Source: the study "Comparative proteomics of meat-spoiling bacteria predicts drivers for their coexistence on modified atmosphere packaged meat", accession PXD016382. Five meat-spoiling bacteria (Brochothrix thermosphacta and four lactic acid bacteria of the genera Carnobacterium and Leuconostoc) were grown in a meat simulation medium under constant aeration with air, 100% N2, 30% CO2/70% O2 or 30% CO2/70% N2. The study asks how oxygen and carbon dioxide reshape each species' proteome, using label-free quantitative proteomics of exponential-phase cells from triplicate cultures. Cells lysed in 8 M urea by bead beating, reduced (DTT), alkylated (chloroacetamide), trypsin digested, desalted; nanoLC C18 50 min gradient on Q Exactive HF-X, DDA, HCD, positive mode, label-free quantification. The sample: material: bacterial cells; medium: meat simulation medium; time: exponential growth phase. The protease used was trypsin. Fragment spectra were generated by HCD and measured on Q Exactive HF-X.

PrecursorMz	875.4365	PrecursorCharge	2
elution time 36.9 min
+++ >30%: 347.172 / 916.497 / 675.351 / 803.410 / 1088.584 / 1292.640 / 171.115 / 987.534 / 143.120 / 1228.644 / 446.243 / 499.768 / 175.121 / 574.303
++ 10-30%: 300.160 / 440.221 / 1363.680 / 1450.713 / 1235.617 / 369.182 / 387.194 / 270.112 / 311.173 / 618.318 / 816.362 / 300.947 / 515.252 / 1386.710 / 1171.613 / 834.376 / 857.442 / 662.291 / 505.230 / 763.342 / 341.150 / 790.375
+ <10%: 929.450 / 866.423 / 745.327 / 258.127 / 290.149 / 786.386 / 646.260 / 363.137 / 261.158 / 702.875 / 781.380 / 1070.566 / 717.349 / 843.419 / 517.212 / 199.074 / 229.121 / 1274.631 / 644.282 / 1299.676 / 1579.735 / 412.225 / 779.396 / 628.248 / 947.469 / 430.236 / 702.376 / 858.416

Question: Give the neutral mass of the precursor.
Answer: Taking the proton mass 1.00728 off the m/z and then multiplying by 2 gives 1748.858 Da.

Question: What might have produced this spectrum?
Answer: AVESAGM[+15.9949]TALQTQVGDR - 99%

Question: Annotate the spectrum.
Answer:
ion	m/z
y(1)	175.121
y(2)	290.149
y(3)	347.172
y(4)	446.243
y(5)	574.303
y(6)	675.351
y(7)	803.410
y(8)	916.497
y(9)	987.534
y(10)	1088.584
y(11)	1235.617
y(11)++	618.318
y(12)	1292.640
y(13)	1363.680
y(14)	1450.713
b(2)	171.115
b(3)	300.160
b(4)	387.194
b(6)	515.252
b(7)	662.291
b(8)	763.342
b(9)	834.376
b(10)	947.469
y(7)-NH3	786.386
y(10)-H2O	1070.566
y(12)-CH4SO	1228.644
y(12)-H2O	1274.631
y(13)-CH4SO	1299.676
y(14)-CH4SO	1386.710
y(14)-NH3++	717.349
y(15)-H2O++	781.380
b(4)-H2O	369.182
b(5)-H2O	440.221
b(7)-H2O	644.282
b(8)-H2O	745.327
b(9)-H2O	816.362
b(10)-H2O	929.450
a(2)	143.120
int. VE	229.121
int. SAGM[+15.9949]	363.137

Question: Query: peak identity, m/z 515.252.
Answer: That peak, m/z 515.252, is b(6): the first 6 residues (AVESAG), charge 1+.